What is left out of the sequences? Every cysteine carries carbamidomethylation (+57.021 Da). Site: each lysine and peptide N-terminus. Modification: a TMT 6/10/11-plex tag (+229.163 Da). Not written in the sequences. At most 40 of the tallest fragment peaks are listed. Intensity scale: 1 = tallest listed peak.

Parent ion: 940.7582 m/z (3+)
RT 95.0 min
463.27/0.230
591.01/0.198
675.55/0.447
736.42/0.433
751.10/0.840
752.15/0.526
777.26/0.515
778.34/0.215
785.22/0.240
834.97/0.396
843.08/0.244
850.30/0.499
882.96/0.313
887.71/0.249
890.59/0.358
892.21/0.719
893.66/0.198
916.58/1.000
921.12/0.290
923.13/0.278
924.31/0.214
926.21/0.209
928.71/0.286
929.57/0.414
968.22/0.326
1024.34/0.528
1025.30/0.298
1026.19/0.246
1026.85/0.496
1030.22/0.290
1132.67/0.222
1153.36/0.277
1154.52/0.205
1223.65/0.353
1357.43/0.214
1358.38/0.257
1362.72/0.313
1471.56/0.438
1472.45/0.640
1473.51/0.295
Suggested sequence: S(+79.97)PLGLYCEQNPVESSVCQSNSR 0.75; else SPLGLY(+79.97)CEQNPVESSVCQSNSR 0.15
Source protein: Nuclear receptor coactivator 3 (Ncoa3, O09000) | Organism: Mus musculus | Observed mass: 2819.253 Da
Ion assignments under the best match: 463.27: y4 | 675.55: y12^2 | 751.10: y6 | 752.15: y6 M+1 | 777.26: b5 | 778.34: b5 M+1 | 785.22: b11^2 or b12-98^2 | 850.30: y7 | 893.66: b14-98^2 | 1024.34: y9 | 1025.30: y9 M+1 | 1153.36: y10 | 1154.52: y10 M+1 | 1357.43: b9 | 1471.56: b10

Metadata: The origin of the sample is Mus musculus. The sample: strain: Collaborative Cross strains (mixed in multiplex); material: liver; treatment: fasted 6 hours; extract: Fe-NTA phosphopeptide enrichment; multiplexed samples: male and female mice of 58 Collaborative Cross strains plus pooled reference. Proteolysis: trypsin. The method of fragmentation was CID. Fragment m/z values are accurate only to about 0.5.